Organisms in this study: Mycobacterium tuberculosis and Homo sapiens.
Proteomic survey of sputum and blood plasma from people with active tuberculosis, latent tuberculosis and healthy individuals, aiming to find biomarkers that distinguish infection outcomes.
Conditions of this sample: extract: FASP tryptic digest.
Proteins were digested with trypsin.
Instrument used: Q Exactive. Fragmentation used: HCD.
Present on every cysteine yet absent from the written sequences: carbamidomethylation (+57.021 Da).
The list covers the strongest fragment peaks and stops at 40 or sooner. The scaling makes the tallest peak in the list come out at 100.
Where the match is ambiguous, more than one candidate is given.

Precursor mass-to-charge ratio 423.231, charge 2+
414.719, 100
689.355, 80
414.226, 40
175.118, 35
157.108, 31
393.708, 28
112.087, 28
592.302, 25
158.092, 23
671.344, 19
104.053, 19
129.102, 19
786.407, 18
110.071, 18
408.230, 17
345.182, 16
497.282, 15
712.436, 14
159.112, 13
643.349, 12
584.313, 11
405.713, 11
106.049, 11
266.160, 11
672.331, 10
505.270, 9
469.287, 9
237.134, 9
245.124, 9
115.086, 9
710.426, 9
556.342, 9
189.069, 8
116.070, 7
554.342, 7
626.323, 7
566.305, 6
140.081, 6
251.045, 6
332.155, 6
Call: RPDKSSR
Assignment confidence: very strong
Mods: none
Elemental formula: C33H60N14O12
Theoretical neutral mass: 844.4515 Da
Matched intensity: 66%
Protein's organism: Homo sapiens
Precursor neutral mass: 844.447 Da
Stretches of unproven order: D3-K4
Assignments: Imm-R-NH3 (112.087) | y1-H2O (157.108) | y1-NH3 (158.092) | y1 (175.118) | b2-NH3 (237.134) | y2-NH3 (245.124) | y3-NH3 (332.155) | y6²⁺ (345.182) | precursor-H2O²⁺ (414.226) | precursor-NH3²⁺ (414.719) | a4 (469.287) | b4 (497.282) | b5-H2O (566.305) | b5 (584.313) | y5 (592.302) | a6 (643.349) | b6 (671.344) | y6-NH3 (672.331) | y6 (689.355)